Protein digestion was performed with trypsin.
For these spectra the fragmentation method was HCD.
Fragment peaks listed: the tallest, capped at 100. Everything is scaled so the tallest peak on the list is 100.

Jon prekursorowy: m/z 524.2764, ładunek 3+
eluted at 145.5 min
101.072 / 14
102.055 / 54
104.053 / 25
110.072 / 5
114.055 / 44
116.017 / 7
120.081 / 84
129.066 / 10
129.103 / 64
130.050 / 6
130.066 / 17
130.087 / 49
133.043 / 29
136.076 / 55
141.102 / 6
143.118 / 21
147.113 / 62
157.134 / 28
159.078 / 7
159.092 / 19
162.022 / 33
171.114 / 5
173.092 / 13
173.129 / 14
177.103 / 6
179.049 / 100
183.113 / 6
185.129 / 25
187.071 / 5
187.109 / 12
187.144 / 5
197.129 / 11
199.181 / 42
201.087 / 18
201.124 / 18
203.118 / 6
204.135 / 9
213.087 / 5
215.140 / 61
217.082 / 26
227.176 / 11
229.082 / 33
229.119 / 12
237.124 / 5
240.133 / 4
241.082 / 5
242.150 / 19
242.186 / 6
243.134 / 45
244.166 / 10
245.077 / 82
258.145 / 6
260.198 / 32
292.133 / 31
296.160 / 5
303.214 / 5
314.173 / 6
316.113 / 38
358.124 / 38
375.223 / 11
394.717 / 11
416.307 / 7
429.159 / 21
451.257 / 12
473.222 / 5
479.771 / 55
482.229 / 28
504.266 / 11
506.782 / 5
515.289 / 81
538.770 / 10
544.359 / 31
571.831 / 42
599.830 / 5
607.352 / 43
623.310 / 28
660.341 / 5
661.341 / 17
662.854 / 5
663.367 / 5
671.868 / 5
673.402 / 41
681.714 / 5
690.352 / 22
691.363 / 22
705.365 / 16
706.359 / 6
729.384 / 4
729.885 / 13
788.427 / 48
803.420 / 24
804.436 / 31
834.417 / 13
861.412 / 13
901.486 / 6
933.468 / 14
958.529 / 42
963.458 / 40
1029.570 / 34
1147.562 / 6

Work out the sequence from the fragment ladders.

Precursor m/z 524.2764, charge 3+, neutral mass 1569.807 Da.

Here is the y series, read from the C-terminus and starting from water plus a proton (19.018):
y1 147.113: +128.095 = K
y2 303.214: +156.101 = R
y 544.359: +241.145 = a gap that could be L/I + Q
y 673.402: +129.043 = E
y 788.427: +115.025 = D
y 958.529: +170.102 = a gap that could be A + V, or G + L/I
y 1029.570: +71.041 = A
From: last y ion; to: whole peptide (MH+); difference: 541.24 = unidentified residues

Stepping through the b ions from the N-terminus, beginning from a proton (1.007):
b1 114.055: +113.048 = A with the terminal +42.01
b2 229.082: +115.027 = D
b3 358.124: +129.042 = E
b4 429.159: +71.035 = A

b 429.159 plus y 1029.570 differs from the neutral mass plus two protons by 113.09 = L/I

That gives (+42.01)-ADEALA[170.102 Da]DE[241.145 Da]RK; these steps do not settle the rest. L = Leu or Ile.

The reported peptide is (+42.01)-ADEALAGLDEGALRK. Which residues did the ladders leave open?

Gap 170.102 -> GL (170.106)
Gap 241.145 -> GAL (241.143)
The peptide's calculated mass is 1569.800 Da.

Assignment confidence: 0.99
What each peak is:
147.113,y1+
303.214,y2+
544.359,y5+
673.402,y6+
788.427,y7+
394.717,y7++
451.257,y8++
958.529,y9+
479.771,y9++
1029.570,y10+
515.289,y10++
571.831,y11++
607.352,y12++
671.868,y13++
729.384,y14++
114.055,b1+
229.082,b2+
358.124,b3+
429.159,b4+
129.103,y1-H2O+
130.087,y1-NH3+
506.782,y10-NH3++
663.367,y13-NH3++
201.087,a2+
242.150,int. LAG
296.160,int. EAL-H2O
314.173,int. EAL
316.113,int. DEA
102.055,Imm-E